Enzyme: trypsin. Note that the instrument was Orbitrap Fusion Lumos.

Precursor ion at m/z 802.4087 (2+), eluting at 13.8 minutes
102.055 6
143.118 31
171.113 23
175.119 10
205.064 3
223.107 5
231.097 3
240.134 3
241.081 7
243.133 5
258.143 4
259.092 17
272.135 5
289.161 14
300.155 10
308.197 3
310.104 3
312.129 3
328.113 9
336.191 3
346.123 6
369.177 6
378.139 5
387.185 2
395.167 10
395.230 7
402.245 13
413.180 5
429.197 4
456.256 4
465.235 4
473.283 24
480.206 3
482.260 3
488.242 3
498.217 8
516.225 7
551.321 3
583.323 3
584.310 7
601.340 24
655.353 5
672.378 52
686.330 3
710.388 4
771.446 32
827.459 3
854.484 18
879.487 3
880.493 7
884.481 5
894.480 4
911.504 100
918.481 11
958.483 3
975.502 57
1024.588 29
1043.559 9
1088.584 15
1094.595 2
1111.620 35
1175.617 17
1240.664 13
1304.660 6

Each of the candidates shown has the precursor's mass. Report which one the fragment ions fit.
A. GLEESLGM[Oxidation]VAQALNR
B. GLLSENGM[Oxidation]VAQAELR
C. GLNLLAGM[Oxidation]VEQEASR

A fits best.

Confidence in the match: very high
Peak assignments:
102.06  E immonium
143.12  a2
171.11  b2
175.12  y1
205.06  int GM[Oxidation]
231.10  int EE-CO
240.13  int SLG-H2O
241.08  int EE-H2O
243.13  int LE
258.14  int SLG
259.09  int EE
272.14  y2-NH3
289.16  y2
300.16  b3
328.11  int EES-H2O
346.12  int EES
387.19  int ESLG
402.25  y3
429.20  b4
456.26  y4-NH3
473.28  y4
498.22  b5-H2O
516.23  b5
584.31  y5-NH3
601.34  y5
655.35  y6-NH3
672.38  y6
686.33  b7
771.45  y7
854.48  y8-CH4SO
911.50  y9-CH4SO
918.48  y8
958.48  y9-NH3
975.50  y9
1024.59  y10-CH4SO
1088.58  y10
1111.62  y11-CH4SO
1175.62  y11
1240.66  y12-CH4SO
1304.66  y12